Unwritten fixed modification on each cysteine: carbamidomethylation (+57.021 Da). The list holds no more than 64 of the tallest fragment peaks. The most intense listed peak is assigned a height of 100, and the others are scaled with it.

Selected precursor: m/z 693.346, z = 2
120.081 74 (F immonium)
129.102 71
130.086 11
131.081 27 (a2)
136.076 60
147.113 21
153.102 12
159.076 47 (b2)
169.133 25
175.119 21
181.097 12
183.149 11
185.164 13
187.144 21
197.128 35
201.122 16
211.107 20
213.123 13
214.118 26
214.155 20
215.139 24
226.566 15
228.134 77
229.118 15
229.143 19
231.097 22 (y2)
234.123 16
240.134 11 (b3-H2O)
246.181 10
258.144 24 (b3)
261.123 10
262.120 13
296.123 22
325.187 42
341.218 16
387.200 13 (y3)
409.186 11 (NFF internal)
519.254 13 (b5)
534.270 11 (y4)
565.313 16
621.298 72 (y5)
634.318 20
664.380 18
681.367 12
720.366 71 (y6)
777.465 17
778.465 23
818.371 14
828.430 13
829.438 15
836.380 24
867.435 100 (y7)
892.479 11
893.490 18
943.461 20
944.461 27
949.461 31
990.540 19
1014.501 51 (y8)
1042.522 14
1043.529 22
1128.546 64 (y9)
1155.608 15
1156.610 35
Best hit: SAVNFFVSFRPD 0.99
Theoretical neutral mass: 1384.6776 Da
Explained intensity: 36%
Bond coverage: 9 of 11
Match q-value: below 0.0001
Cleavage: one end was not made by the enzyme

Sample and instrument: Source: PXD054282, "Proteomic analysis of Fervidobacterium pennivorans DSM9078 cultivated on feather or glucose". Sampled organism(s): Fervidobacterium pennivorans DSM 9078. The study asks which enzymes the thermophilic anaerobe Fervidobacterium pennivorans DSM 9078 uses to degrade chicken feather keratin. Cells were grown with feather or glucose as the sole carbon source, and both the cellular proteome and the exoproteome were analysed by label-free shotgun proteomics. Proteins were subjected to digestion with trypsin. Spectra were acquired on Orbitrap Exploris 480.